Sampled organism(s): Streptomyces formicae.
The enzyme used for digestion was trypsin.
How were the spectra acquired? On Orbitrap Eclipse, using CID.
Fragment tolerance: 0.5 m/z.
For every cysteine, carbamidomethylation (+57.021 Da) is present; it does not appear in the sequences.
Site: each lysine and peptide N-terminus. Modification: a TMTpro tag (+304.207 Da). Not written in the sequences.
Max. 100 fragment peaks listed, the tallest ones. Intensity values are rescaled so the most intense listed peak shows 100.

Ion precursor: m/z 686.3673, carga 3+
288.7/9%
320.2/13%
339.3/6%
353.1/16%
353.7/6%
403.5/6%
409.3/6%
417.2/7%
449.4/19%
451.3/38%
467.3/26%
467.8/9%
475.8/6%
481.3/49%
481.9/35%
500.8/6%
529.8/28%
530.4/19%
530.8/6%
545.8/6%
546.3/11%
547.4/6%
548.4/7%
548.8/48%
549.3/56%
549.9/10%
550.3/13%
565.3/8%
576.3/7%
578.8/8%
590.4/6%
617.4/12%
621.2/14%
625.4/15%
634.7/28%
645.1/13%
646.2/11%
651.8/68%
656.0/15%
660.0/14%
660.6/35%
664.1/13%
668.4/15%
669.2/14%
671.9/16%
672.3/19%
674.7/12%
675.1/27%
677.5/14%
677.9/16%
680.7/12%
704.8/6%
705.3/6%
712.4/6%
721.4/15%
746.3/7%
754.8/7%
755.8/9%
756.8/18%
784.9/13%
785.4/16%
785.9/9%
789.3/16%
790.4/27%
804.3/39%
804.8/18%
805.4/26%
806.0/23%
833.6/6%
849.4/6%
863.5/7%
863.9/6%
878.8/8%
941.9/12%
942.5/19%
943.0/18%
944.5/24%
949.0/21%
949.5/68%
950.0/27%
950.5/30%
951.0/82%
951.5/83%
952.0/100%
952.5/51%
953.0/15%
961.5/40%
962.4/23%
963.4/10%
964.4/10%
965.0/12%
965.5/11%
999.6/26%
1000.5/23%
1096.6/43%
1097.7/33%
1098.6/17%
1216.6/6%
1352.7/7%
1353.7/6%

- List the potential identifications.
  RDEQQPPLTAAGWAGR
How sure: confident

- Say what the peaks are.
  b2²⁺: 288.7
b3²⁺: 353.1
b4²⁺: 417.2
b5²⁺: 481.3
b6²⁺: 529.8
y5: 546.3
y5 isotope: 547.4
a2: 548.4
y11²⁺: 548.8
b2: 576.3
y6: 617.4
b8²⁺: 634.7
precursor-H2O³⁺: 680.7
b3: 705.3
b10²⁺: 721.4
b11²⁺: 756.8
b12²⁺: 785.4
y8: 789.3
b4: 833.6
b15²⁺: 941.9
b5-NH3: 944.5
b5: 961.5
b5 isotope: 962.4
y10: 999.6
y11: 1096.6
y11 isotope: 1097.7
y13: 1352.7
y13 isotope: 1353.7

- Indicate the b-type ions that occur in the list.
  b2, b3, b4, b5, b6, b8, b10, b11, b12 and b15.